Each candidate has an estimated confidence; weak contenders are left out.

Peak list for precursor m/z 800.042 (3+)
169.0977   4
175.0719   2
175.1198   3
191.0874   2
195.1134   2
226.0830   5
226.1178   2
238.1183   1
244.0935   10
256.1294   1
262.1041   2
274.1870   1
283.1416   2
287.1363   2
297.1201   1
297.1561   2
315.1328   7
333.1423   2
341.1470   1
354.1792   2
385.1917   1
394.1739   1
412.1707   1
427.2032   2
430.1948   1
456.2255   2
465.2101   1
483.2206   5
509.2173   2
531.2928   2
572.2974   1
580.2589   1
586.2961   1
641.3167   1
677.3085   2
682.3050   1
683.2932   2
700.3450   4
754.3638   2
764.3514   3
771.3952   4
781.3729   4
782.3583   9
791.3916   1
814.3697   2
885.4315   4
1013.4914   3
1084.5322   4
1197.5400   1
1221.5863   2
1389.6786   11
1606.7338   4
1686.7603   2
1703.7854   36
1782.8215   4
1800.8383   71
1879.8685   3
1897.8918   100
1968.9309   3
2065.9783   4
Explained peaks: 175.12 = y_1 +R, 771.40 = y_7, 885.43 = y_8 +N, 1013.49 = y_9 +Q, 1084.53 = y_10 +A, 1221.59 = y_11 +H, 1389.68 = y_13 +PA, 1606.73 = y_15 +GC[+57.0215], 1703.79 = y_16 +P, 1800.84 = y_17 +P, 1897.89 = y_18 +P, 1968.93 = y_19 +A, 2065.98 = y_20 +P, 175.07 = b_2 +SS, 262.10 = b_3 +S, 333.14 = b_4 +A, 430.19 = b_5 +P, 814.37 = b_17^2, 754.36 = y_7-NH3, 1686.76 = y_16-NH3, 244.09 = b_3-H2O, 315.13 = b_4-H2O, 483.22 = b_6-H2O, 169.10 = int. AP, 195.11 = int. PP, 238.12 = int. SAP-H2O, 256.13 = int. SAP, 283.14 = int. AGGP, 509.22 = int. PPPGC[+57.0215], 580.26 = int. PPGC[+57.0215]PA
Shortlist:
- SSSAPAPPPGC[+57.0215]PAHAQNAGGPWQR [0.99]
PTMs: carbamidomethylation on C11
Elemental formula: C102H152N34O32S
Calculated mass: 2397.1033 Da
Source protein: Cholestanetriol 26-monooxygenase (vdh1, A0ABY3YRP2)
Taxon: Streptomyces rimosus
Observed mass: 2397.104 Da
Order not shown by the fragments: G10-C11, P12-A13, A18-Q23

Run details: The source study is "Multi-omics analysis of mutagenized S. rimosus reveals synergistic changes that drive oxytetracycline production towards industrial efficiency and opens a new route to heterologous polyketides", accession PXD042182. The sample derives from Streptomyces rimosus subsp. rimosus. Experimental condition: material: cells. Cleavage enzyme: trypsin. Data acquired on Q Exactive HF. Fragment m/z values are singly charged equivalents where a charge could be assigned, and as recorded otherwise.